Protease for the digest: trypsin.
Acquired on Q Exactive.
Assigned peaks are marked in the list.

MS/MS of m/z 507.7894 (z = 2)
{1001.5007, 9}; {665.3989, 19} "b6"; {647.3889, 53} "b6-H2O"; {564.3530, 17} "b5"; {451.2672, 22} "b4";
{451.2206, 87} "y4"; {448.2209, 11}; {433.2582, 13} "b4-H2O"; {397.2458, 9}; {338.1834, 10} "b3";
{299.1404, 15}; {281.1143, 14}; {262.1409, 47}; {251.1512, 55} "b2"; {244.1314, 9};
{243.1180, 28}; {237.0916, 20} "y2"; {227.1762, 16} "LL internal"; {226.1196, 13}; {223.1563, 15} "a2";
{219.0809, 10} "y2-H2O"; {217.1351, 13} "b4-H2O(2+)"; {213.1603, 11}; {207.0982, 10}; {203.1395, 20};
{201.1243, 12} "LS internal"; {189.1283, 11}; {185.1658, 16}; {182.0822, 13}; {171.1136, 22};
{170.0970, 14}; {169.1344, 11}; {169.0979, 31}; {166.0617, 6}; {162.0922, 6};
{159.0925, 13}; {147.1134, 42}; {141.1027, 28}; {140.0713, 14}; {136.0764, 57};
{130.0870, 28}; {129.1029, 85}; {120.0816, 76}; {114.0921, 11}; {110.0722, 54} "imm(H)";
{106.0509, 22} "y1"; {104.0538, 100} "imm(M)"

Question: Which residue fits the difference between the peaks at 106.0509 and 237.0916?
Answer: The gap equals 131.0407 and corresponds to methionine (M), which has a residue mass of 131.0405.

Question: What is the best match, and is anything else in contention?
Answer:
1. HLSLLTIMS (99%)

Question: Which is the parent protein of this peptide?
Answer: Vitamin D-binding protein (GC, F6T0P6), residues 222 to 230.

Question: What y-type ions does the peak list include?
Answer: y1, y2 and y4.

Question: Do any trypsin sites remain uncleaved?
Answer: Missed cleavages: none.